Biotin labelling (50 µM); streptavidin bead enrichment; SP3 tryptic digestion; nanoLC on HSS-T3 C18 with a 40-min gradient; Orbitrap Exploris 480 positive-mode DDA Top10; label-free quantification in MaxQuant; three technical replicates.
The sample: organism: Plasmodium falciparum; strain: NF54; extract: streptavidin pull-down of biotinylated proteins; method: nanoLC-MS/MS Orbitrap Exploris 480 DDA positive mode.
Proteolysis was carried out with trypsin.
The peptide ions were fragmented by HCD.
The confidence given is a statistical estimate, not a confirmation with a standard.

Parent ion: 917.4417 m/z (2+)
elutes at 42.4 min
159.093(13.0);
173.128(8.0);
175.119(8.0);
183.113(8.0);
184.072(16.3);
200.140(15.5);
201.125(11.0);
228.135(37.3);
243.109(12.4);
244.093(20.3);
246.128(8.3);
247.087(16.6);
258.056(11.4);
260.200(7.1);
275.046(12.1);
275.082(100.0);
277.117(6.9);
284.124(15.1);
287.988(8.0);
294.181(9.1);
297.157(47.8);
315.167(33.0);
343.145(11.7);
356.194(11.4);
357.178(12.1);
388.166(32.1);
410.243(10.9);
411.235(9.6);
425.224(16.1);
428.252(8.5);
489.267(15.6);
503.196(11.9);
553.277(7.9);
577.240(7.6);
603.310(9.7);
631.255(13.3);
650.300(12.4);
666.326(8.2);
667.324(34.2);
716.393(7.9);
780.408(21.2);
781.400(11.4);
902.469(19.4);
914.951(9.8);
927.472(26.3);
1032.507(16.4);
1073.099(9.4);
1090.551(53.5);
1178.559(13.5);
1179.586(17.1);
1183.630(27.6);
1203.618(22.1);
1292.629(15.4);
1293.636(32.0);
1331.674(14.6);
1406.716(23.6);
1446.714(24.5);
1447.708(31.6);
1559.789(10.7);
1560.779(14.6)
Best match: NC(+57.02)IDQIYFLNQMFK
How sure: 0.99
Monoisotopic mass: 1832.8590 Da
Precursor mass error: +5.4 ppm
Matched intensity: 50%
Cleavages seen: 11 of 13
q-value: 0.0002
Assignments: 294.18 [y2], 425.22 [y3], 553.28 [y4], 667.32 [y5], 780.41 [y6], 927.47 [y7], 1090.55 [y8], 1203.62 [y9], 1331.67 [y10], 1446.71 [y11], 1559.79 [y12], 275.08 [b2], 388.17 [b3], 503.20 [b4], 631.26 [b5], 650.30 [y5-NH3], 258.06 [b2-NH3], 247.09 [a2], 243.11 [internal-NQ], 244.09 [internal-DQ], 356.19 [internal-LNQ], 357.18 [internal-IDQ], 1447.71 [y11 13C], 1560.78 [y12 13C]
Probably mixed in: LNSIINFEWINNDLK [z=2] - 228.14 [b2], 315.17 [b3], 428.25 [b4], 489.27 [y4], 603.31 [y5], 716.39 [y6], 902.47 [y7], 1292.63 [y10]